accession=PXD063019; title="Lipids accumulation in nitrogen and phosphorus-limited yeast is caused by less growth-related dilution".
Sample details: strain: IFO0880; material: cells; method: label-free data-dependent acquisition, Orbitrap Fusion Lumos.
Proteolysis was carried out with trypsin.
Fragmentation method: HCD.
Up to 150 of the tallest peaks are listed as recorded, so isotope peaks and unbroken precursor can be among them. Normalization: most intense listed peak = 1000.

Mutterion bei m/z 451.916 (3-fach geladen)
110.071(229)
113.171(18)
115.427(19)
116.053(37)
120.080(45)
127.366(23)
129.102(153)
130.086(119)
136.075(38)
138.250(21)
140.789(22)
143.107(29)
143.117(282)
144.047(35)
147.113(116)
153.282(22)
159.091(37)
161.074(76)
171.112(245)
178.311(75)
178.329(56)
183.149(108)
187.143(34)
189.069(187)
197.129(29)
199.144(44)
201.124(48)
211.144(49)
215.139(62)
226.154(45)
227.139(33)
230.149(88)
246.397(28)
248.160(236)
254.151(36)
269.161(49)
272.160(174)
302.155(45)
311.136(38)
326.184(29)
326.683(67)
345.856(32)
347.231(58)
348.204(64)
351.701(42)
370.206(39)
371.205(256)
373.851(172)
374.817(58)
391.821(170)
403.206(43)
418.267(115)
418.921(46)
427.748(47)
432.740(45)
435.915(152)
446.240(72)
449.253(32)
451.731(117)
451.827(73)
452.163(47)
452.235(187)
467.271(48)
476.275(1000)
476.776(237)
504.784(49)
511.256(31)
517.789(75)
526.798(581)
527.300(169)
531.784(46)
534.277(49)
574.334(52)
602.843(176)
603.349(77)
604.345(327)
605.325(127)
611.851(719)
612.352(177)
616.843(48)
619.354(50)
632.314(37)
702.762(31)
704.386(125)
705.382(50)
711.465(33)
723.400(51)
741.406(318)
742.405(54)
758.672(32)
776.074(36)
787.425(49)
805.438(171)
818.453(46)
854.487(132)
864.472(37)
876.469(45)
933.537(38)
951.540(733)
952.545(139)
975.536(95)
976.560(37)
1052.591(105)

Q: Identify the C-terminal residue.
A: Residue: lysine (K).

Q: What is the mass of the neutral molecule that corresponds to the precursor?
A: 1352.726 Da. Working: subtract the proton mass 1.00728 from the m/z, then multiply by 3.

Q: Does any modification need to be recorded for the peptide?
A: Negative.

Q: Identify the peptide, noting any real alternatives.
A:
#1 MGLTPLHWAVTK - 0.99

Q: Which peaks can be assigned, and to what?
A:
mz,ion
147.11,y1
248.16,y2
347.23,y3
418.27,y4
604.35,y5
741.41,y6
371.21,y6(2+)
854.49,y7
427.75,y7(2+)
951.54,y8
476.28,y8(2+)
1052.59,y9
526.80,y9(2+)
611.85,y11(2+)
189.07,b2
302.16,b3
403.21,b4
129.10,y1-H2O
130.09,y1-NH3
230.15,y2-H2O
201.12,y4-NH3(2+)
723.40,y6-H2O
933.54,y8-H2O
467.27,y8-H2O(2+)
517.79,y9-H2O(2+)
574.33,y10-H2O(2+)
602.84,y11-H2O(2+)
161.07,a2
446.24,precursor-NH3(3+)
143.12,int. GL-CO
171.11,int. GL
183.15,int. PL-CO
187.14,int. LT-CO
197.13,int. LT-H2O
211.14,int. PL
215.14,int. LT
254.15,int. GLT-H2O
272.16,int. GLT
348.20,int. PLH
449.25,int. TPLH
704.39,int. PLHWAV
110.07,H immonium
159.09,W immonium
476.78,y8(2+)+i
527.30,y9(2+)+i
603.35,y11-H2O(2+)+i
612.35,y11(2+)+i
742.41,y6+i
952.55,y8+i